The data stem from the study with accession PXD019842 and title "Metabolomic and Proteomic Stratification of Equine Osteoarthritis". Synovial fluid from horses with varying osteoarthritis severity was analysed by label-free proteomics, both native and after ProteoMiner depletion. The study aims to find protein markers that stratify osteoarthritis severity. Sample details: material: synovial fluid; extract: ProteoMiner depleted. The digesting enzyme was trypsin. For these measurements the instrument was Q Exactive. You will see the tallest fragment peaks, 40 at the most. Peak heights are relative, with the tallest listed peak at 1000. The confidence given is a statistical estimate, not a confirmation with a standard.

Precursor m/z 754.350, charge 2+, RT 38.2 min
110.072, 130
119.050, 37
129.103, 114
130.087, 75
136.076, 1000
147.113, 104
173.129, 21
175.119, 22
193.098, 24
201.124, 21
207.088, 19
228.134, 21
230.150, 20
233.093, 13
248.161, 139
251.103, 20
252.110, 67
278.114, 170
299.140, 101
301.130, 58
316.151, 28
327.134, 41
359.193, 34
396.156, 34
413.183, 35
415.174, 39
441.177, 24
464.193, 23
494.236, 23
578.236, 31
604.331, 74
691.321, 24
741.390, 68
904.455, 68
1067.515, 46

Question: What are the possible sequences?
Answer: GGYYYYHNLETK
Est. probability: 0.99

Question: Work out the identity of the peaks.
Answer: immonium Y 136.076 | b_3 278.114 | y_2 248.161 | immonium H 110.072 | y_1-H2O 129.103 | y_1 147.113 | internal-YY-CO 299.140 | y_1-NH3 130.087 | y_5 604.331 | y_6 741.390 | y_7 904.455 | internal-HN 252.110 | internal-YH 301.130 | y_8 1067.515 | internal-YY 327.134 | internal-YHN 415.174 | a_4 413.183 | y_3-H2O 359.193 | internal-YYHN 578.236 | b_4 441.177 | internal-YYH 464.193 | internal-HNLE 494.236 | internal-NL 228.134 | y_2-H2O 230.150

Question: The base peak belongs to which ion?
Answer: m/z 136.076 represents immonium Y, namely the immonium ion of tyrosine.

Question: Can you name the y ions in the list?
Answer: y1, y2, y5, y6, y7 and y8.